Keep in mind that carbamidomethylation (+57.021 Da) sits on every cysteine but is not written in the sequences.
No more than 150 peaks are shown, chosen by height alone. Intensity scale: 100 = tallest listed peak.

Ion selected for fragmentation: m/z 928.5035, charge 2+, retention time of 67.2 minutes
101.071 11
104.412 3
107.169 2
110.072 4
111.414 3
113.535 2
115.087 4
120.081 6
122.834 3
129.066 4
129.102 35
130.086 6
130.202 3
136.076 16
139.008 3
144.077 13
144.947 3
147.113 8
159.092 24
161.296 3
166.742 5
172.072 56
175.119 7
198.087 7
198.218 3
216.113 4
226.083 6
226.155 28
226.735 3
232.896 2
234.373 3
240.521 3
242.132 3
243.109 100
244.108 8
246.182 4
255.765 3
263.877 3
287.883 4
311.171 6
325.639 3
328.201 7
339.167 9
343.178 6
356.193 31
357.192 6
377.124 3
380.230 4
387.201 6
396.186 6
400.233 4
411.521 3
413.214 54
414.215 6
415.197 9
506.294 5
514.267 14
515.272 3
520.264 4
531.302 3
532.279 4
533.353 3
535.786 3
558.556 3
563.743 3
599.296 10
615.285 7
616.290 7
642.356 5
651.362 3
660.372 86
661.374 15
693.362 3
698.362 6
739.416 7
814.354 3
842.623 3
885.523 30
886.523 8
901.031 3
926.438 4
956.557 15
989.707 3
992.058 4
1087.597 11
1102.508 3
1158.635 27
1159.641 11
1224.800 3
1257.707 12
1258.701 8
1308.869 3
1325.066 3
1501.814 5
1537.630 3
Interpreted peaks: Imm-Q at 101.071, y1-H2O at 129.102, y1-NH3 at 130.086, Imm-Y at 136.076, a1 at 144.077, y1 at 147.113, Imm-W at 159.092, b1 at 172.072, GW-CO internal at 216.113, b2-NH3 at 226.083, PK internal at 226.155, b2 at 243.109, GW internal at 244.108, y2 at 246.182, a3 at 328.201, b3-NH3 at 339.167, GWV internal at 343.178, b3 at 356.193, LGW internal at 357.192, PKPG internal at 380.230, b4-NH3 at 396.186, b4 at 413.214, GWVA internal at 414.215, PGPY internal at 415.197, y4 at 506.294, PGPYV internal at 514.267, PGPYV internal+i at 515.272, y10-NH3²⁺ at 535.786, b5 at 599.296, y6 at 660.372, y6+i at 661.374, b6 at 698.362, y8 at 885.523, y8+i at 886.523, y9 at 956.557, y10 at 1087.597, y11 at 1158.635, y11+i at 1159.641, y12 at 1257.707, y12+i at 1258.701
Peptide candidates:
  [Carbamyl]-QALGWVAMAPKPGPYVK 0.99
Formula: C87H134N22O21S
Precursor mass error: +5.9 ppm
Share of listed intensity explained: 78%
Protein's organism: Homo sapiens
Observed mass: 1854.992 Da

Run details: The sample under study is from Homo sapiens. Recorded for this sample: clinical group: histologically normal; time: adult; material: CD8+ T cells; extract: basic reversed-phase peptide fractionation; method: basic reversed-phase fractionation, LTQ Orbitrap Velos; fraction: 12. Spectra were acquired by HCD fragmentation.